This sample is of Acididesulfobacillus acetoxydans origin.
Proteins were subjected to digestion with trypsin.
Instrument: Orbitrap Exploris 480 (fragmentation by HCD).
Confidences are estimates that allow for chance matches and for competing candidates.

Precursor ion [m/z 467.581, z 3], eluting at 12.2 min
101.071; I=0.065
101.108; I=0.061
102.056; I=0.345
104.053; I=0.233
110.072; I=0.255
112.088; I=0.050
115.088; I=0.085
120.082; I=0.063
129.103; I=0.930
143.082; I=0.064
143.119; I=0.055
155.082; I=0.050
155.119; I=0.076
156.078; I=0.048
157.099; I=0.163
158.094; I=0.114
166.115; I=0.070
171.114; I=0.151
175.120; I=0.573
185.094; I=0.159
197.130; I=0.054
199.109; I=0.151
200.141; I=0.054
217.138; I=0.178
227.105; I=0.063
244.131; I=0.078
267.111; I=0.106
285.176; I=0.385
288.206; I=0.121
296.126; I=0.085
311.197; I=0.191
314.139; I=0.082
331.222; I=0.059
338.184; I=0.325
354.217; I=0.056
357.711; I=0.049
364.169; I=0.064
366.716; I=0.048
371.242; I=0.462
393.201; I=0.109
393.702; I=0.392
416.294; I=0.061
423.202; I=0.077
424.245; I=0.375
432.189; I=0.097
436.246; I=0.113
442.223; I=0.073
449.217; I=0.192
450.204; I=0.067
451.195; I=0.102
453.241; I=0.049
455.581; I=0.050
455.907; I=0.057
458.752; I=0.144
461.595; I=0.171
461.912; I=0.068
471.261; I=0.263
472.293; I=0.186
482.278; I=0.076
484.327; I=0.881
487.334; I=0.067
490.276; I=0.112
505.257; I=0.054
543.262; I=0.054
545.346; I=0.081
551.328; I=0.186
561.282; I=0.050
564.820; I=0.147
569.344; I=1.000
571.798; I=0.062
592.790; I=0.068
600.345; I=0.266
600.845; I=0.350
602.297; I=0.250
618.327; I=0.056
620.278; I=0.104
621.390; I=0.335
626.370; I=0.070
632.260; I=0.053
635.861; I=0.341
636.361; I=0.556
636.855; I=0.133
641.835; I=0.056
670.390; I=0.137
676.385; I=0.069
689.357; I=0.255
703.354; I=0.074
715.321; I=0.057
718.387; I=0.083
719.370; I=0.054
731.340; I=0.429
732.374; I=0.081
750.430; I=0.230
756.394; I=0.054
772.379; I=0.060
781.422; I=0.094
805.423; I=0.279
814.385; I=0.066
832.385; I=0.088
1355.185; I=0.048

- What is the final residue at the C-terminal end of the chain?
  Arginine, written R.

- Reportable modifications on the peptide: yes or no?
  Nope.

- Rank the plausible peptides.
  KAGVDMETPTPVR
Estimated confidence: 0.99

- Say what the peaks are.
  569.344 is y5; 175.120 is y1; 371.242 is y3; 731.340 is b7; 285.176 is y5^2+; 102.056 is imm(E); 471.261 is b5; 602.297 is b6; 104.053 is imm(M); 472.293 is y4; 551.328 is y5-H2O; 670.390 is y6; 158.094 is y1-NH3; 781.422 is y7-H2O; 832.385 is b8; 461.912 is precursor-NH3^3+; 592.790 is y11-NH3^2+; 814.385 is b8-H2O; 120.082 is b3-H2O^2+; 101.108 is a1; 354.217 is y3-NH3; 200.141 is b2; 112.088 is imm(R-NH3); 453.241 is b5-H2O

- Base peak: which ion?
  The signal at m/z 569.344 corresponds to y5, namely the last 5 residues (PTPVR), charge 1+.

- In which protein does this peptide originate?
  Oligopeptidase F (DEACI_1797, A0A8S0WN92), residues 569 to 581.